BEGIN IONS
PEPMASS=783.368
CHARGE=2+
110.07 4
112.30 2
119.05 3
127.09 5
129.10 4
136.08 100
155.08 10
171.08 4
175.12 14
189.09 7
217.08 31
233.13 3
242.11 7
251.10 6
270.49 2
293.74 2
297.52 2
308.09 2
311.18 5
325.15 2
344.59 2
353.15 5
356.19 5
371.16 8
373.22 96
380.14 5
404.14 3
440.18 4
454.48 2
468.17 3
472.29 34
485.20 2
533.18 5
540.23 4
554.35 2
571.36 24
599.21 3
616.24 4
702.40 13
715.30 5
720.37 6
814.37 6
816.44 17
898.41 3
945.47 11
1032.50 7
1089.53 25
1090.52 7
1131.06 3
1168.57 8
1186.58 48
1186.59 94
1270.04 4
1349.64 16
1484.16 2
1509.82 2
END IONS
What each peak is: 127.09 (int PG-CO); 136.08 (immonium Y); 155.08 (int PG); 175.12 (y1); 189.09 (a2); 217.08 (b2); 242.11 (int PGS); 356.19 (y3-NH3); 371.16 (int PGSE); 373.22 (y3); 380.14 (b3); 472.29 (y4); 485.20 (int PGSEN); 571.36 (y5); 616.24 (int PGSENM); 702.40 (y6); 816.44 (y7); 945.47 (y8); 1089.53 (y10); 1168.57 (y11-H2O); 1186.59 (y11); 1349.64 (y12)
ID: TDYPGSENMVVPTR
Confidence: 0.99
Close rivals: none
PTMs: none | Formula: C66H104N18O24S | Theoretical neutral mass: 1564.7192 Da | Intensity explained: 76%

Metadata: Material from Saccharomycopsis capsularis was analysed. The study asks whether the conserved tRNA-Leu(CAG) gene of Saccharomycopsis yeasts causes CUG codons to be read as leucine as well as serine, particularly in meiosis and sporulation genes. This dataset holds shotgun proteomics of sporulating Saccharomycopsis capsularis strain CBS 5064 cultures, searched for CUG-site amino acid identity. Sample details: strain: CBS 5064; material: cells; treatment: sporulation conditions; medium: YM agar; time: 24 days at 25 °C. Digestion enzyme: trypsin. Acquisition instrument: Q Exactive. Fragments with a clear isotope pattern were recalculated as singly charged ions.